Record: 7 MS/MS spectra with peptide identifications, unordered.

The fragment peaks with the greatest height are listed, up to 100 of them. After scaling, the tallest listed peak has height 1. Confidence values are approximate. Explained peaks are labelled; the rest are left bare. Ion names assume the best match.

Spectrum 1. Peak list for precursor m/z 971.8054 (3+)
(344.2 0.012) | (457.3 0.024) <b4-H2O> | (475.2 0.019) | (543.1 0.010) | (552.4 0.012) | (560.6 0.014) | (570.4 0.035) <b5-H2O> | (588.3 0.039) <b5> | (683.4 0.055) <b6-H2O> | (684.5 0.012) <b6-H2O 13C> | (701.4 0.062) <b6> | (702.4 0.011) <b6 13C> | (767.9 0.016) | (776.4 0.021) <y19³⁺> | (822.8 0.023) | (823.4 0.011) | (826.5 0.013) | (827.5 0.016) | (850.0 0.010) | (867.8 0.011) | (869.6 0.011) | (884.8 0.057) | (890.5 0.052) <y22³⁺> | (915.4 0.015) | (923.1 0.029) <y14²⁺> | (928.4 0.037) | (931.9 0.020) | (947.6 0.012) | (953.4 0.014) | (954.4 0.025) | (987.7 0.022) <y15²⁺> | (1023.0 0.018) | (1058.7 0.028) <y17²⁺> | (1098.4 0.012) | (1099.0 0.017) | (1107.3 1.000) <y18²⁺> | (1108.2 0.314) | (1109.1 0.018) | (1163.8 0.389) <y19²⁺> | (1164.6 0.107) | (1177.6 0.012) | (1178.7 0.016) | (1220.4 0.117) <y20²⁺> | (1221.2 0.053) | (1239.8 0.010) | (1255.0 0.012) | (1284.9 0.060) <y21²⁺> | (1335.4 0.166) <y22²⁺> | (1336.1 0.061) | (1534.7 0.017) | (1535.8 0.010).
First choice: IMTEILPAAEFYPAEEYHQQYLEK
P(correct): 0.99
Calculated mass: 2912.3942 Da; Matched intensity: 67%; From protein: peptide-methionine (S)-S-oxide reductase (KP509_29G014400, A0A8T2R4V9)

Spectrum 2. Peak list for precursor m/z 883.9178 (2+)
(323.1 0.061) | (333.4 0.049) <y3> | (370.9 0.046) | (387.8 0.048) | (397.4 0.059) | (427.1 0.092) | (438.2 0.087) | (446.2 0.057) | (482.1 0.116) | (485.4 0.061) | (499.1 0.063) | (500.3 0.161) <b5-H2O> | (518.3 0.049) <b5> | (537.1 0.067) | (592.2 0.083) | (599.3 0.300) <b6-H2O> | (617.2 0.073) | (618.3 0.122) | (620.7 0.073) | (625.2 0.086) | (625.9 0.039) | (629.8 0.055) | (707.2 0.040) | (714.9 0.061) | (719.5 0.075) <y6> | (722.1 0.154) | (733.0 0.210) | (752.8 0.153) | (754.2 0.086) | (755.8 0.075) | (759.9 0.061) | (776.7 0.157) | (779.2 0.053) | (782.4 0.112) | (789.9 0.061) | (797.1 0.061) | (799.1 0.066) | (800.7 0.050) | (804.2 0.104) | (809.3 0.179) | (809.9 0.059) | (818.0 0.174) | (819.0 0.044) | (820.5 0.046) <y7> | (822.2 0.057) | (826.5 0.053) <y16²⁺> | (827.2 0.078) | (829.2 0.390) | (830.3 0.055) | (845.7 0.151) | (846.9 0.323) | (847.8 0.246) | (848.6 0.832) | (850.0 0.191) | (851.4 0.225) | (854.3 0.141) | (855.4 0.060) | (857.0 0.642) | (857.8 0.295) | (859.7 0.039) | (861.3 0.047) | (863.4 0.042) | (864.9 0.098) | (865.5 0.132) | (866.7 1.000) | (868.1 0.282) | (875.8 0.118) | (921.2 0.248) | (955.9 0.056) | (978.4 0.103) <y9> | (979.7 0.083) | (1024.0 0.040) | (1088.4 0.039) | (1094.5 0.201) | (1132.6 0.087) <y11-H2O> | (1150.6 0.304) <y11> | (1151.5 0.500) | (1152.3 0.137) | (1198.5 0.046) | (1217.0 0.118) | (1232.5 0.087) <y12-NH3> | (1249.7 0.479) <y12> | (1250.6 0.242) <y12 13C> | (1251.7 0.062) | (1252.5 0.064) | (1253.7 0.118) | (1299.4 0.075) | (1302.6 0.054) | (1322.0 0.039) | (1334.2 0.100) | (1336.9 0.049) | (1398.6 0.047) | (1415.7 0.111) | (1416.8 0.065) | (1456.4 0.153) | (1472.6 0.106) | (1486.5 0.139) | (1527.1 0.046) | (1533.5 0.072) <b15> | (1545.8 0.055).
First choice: DSTTIVGDGTTQEEVSK
P(correct): 0.99
Calculated mass: 1765.8218 Da; Matched intensity: 16%; From protein: Uncharacterized protein (KP509_21G040000, A0A8T2SCQ5)

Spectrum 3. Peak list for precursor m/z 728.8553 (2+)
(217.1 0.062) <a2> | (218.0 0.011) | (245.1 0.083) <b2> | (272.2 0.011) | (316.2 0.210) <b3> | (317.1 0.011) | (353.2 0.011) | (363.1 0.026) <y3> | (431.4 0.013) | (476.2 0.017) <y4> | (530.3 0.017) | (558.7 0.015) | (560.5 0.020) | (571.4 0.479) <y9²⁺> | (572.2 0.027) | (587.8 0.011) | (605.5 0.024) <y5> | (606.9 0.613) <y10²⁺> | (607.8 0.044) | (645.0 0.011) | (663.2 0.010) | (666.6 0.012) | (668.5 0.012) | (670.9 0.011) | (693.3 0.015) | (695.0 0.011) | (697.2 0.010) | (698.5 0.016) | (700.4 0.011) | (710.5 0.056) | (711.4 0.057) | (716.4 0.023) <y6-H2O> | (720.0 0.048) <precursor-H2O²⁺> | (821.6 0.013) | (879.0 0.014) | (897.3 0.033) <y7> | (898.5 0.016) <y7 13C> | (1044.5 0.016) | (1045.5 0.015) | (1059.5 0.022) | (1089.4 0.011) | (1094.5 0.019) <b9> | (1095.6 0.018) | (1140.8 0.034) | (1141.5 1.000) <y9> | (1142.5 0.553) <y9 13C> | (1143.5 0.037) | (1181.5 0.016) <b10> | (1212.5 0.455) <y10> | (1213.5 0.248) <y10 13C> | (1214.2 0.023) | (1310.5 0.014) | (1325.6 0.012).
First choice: MIAPFYEELSEK
P(correct): 0.99
Calculated mass: 1455.6956 Da; Matched intensity: 86%; From protein: Thioredoxin domain-containing protein (KP509_02G027000, A0A8T2VBV0)

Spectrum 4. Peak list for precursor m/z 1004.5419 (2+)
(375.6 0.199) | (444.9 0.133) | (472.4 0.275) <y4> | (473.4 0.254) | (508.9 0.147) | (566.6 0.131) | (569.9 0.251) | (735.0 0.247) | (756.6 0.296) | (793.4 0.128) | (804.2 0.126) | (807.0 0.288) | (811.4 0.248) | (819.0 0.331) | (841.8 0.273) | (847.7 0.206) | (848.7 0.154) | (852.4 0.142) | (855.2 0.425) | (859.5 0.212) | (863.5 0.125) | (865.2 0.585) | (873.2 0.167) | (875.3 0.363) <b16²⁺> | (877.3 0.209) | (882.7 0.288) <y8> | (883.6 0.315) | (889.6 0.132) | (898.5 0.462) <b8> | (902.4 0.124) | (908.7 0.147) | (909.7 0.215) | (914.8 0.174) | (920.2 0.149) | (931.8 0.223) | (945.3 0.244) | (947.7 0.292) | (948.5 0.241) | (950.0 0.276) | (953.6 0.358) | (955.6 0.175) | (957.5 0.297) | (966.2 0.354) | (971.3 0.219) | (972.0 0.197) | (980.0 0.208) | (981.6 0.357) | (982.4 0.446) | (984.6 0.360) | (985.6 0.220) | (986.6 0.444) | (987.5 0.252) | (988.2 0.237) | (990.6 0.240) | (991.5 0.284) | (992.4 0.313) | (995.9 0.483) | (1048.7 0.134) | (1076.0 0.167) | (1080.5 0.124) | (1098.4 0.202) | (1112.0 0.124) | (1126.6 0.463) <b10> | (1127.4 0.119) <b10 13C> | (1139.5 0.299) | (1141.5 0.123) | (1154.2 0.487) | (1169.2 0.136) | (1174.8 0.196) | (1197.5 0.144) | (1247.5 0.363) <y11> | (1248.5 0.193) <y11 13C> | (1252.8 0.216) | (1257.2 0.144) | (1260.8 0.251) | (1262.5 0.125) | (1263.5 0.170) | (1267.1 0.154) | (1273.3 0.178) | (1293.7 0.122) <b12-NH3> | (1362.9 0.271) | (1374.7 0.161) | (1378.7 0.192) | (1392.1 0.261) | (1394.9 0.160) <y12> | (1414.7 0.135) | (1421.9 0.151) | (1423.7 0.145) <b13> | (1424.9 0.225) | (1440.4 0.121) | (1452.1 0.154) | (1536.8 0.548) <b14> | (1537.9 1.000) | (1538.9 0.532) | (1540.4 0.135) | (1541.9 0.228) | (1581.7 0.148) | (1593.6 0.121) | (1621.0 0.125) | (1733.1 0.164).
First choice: DSLIQGFHDLPSLIPDIK
P(correct): 0.90
Calculated mass: 2007.0677 Da; Matched intensity: 14%; From protein: Stress-response A/B barrel domain-containing protein (KP509_25G027500, A0A8T2RQQ8)

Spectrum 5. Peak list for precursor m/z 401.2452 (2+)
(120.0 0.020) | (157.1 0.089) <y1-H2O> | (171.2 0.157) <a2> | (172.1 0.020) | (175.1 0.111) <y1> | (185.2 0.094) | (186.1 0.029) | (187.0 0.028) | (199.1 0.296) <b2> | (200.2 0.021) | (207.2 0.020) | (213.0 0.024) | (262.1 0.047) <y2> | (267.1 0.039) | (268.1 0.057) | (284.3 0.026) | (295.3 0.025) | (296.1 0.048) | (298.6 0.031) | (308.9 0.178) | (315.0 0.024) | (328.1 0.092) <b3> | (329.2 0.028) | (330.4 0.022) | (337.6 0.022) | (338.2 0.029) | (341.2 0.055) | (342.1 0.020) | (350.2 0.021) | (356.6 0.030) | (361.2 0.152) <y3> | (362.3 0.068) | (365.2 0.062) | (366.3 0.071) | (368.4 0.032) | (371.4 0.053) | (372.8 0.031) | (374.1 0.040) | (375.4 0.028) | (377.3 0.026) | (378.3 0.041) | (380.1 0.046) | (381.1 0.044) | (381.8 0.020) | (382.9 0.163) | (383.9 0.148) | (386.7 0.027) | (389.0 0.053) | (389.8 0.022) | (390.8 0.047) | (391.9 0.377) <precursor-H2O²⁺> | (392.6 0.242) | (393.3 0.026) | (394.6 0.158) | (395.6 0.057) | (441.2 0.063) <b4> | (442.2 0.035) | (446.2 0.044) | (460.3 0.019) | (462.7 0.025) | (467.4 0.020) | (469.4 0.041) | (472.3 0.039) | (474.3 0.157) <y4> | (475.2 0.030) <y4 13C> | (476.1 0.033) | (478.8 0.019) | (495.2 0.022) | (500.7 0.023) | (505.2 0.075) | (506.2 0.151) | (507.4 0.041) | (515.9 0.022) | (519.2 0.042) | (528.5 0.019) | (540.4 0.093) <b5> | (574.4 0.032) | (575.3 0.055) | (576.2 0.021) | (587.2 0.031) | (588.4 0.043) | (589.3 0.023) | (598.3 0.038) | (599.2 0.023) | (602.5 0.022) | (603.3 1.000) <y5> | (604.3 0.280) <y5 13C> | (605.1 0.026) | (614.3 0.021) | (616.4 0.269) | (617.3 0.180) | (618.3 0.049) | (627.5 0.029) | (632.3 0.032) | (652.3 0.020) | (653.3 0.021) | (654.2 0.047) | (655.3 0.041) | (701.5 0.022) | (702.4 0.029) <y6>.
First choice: VVEIVSR
P(correct): 0.99
Calculated mass: 800.4756 Da; Matched intensity: 42%; From protein: NAD(P)-binding domain-containing protein (KP509_19G005700, A0A8T2SLL4)

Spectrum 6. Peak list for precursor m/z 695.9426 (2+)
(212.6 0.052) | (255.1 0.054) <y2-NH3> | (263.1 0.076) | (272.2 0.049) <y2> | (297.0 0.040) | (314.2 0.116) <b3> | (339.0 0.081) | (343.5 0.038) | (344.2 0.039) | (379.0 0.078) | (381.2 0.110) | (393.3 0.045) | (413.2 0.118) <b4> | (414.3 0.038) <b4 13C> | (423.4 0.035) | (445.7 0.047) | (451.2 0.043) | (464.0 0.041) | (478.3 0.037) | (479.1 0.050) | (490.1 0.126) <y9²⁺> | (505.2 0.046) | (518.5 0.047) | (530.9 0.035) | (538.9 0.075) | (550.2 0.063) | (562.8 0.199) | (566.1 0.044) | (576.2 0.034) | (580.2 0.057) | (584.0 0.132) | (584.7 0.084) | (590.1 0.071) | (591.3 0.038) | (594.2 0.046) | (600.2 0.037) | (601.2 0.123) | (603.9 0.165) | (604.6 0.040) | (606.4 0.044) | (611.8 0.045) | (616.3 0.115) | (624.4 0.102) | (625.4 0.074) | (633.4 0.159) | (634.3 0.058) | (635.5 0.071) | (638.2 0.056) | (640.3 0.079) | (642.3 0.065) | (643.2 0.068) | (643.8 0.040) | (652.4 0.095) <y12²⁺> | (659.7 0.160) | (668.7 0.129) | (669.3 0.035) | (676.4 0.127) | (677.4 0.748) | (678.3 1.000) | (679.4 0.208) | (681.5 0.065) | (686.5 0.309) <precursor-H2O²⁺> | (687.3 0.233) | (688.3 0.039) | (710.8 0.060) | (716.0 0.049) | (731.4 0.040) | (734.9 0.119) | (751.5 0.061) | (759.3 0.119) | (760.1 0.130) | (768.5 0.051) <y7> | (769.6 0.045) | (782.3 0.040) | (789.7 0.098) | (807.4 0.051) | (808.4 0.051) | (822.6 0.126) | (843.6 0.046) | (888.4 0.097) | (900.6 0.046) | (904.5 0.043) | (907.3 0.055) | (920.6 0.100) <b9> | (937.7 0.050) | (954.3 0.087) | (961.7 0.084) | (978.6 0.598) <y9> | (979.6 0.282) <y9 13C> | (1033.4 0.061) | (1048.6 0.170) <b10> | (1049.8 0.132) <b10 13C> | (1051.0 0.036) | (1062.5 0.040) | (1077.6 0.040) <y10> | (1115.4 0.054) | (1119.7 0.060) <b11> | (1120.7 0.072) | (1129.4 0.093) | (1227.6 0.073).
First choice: SIIVPLLALQAPR
P(correct): 0.99
Calculated mass: 1389.8708 Da; Matched intensity: 23%; From protein: Uncharacterized protein (KP509_31G071100, A0A8T2R0V8)

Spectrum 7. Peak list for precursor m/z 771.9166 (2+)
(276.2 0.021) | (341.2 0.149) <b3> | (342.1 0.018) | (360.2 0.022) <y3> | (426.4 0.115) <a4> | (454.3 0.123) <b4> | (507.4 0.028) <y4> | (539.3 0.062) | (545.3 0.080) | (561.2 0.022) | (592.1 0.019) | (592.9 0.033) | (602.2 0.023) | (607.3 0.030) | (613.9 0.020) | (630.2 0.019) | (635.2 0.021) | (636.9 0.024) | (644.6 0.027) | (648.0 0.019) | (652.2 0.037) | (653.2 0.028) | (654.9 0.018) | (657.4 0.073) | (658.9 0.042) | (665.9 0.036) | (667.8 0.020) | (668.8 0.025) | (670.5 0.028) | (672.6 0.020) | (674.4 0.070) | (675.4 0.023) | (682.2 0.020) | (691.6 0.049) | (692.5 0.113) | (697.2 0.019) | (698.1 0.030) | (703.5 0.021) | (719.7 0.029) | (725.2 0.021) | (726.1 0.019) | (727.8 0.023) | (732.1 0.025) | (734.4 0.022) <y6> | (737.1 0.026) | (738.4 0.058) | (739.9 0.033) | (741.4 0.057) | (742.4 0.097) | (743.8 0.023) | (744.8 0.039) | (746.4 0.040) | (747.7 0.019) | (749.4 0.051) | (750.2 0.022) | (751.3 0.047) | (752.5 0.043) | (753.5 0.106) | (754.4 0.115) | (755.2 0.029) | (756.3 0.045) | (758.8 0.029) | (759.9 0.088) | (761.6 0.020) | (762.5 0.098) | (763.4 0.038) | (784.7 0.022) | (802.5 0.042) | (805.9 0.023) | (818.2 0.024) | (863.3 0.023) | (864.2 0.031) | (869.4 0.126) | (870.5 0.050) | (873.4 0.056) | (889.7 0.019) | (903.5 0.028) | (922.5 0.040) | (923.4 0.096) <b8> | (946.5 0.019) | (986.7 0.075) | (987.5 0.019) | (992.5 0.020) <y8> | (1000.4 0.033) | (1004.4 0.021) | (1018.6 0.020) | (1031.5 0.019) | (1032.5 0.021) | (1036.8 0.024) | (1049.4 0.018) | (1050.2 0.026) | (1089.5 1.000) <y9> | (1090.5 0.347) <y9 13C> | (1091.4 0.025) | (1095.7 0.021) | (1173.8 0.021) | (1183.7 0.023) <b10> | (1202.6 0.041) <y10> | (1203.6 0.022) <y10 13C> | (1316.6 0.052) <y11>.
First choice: ILNIPEENIFANR
P(correct): 0.99
Calculated mass: 1541.8202 Da; Matched intensity: 39%; From protein: phosphoserine phosphatase (KP509_18G051700, A0A8T2SPM9)

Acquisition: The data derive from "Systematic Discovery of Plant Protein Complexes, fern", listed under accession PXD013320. The analysed material came from Ceratopteris richardii. enzyme=trypsin. Acquisition instrument: Orbitrap Fusion. Low-resolution MS/MS; allow 0.5 m/z on fragment masses.